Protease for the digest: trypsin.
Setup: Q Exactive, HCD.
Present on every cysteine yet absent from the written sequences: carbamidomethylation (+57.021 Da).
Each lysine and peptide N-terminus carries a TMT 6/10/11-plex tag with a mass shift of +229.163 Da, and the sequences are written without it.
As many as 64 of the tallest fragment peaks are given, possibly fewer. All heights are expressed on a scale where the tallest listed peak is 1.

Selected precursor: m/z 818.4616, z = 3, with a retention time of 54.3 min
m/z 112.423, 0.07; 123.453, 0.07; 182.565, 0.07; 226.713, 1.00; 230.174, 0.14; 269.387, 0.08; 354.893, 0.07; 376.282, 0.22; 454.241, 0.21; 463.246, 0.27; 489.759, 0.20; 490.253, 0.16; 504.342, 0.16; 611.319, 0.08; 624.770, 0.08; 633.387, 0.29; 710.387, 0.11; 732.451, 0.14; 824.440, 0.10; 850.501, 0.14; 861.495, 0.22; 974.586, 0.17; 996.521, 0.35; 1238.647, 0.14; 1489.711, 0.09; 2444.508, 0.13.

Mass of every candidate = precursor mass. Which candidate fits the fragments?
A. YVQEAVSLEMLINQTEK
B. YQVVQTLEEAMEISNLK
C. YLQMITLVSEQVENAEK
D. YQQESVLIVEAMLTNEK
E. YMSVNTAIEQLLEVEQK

Candidate E, YMSVNTAIEQLLEVEQK.

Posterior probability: 0.99
Identified fragments: 230.174 [tag ion], 376.282 [y(1)], 504.342 [y(2)], 611.319 [b(3)], 633.387 [y(3)], 710.387 [b(4)], 732.451 [y(4)], 824.440 [b(5)], 861.495 [y(5)], 974.586 [y(6)], 996.521 [b(7)], 1238.647 [b(9)]